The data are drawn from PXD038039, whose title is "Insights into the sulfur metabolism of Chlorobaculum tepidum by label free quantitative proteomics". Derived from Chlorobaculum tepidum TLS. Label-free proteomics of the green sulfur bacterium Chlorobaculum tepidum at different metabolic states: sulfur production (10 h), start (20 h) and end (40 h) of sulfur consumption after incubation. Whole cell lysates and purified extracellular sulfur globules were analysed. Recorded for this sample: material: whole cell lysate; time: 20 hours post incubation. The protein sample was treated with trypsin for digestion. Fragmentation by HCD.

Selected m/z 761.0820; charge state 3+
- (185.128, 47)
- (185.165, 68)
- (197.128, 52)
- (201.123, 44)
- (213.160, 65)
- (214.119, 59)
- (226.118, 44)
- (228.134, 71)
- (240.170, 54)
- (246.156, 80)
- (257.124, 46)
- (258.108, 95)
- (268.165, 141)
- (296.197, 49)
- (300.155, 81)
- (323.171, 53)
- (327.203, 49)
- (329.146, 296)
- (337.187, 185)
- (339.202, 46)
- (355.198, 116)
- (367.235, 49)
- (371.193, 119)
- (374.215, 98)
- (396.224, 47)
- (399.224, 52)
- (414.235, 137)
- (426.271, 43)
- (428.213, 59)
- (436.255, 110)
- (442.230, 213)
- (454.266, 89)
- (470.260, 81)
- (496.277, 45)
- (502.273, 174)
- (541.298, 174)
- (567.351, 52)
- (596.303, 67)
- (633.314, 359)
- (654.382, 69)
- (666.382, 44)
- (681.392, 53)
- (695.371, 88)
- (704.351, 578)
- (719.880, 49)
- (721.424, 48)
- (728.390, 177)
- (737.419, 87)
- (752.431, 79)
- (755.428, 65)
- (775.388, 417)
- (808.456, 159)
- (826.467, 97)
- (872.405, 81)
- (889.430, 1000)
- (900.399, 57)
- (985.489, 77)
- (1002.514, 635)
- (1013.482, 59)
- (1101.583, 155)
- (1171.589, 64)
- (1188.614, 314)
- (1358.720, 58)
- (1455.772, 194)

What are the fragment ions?
int. IV-CO (185.165) | int. LS (201.123) | int. IV (213.160) | b3 (214.119) | int. APG (226.118) | int. IN (228.134) | y2 (246.156) | int. QQ (257.124) | int. AAD (258.108) | int. PGL (268.165) | int. ADI (300.155) | int. VIN (327.203) | b4 (329.146) | int. APGL (339.202) | int. PGLS (355.198) | int. AADI (371.193) | y3 (374.215) | int. ADIV (399.224) | a5 (414.235) | b5 (442.230) | int. PGLSV (454.266) | y4 (502.273) | b6 (541.298) | int. PGLSVI (567.351) | y5 (633.314) | b7 (654.382) | y6 (704.351) | y14-NH3++ (719.880) | y14++ (728.390) | b8-H2O (737.419) | b8 (755.428) | y7 (775.388) | b9-H2O (808.456) | b9 (826.467) | y8-NH3 (872.405) | y8 (889.430) | y9-NH3 (985.489) | y9 (1002.514) | y10 (1101.583) | y11-NH3 (1171.589) | y11 (1188.614) | y13 (1358.720) | y14 (1455.772)

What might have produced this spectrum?
AAADIVLTAPGLSVINAAMQQAR, 99%

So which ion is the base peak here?
The ion y8 accounts for m/z 889.430: the last 8 residues (NAAMQQAR), charge 1+.

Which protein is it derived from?
Proton transporting ATPase, E1-E2 family (CT1683, Q8KBU9), residues 646 to 668.

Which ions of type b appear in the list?
b3, b4, b5, b6, b7, b8 and b9.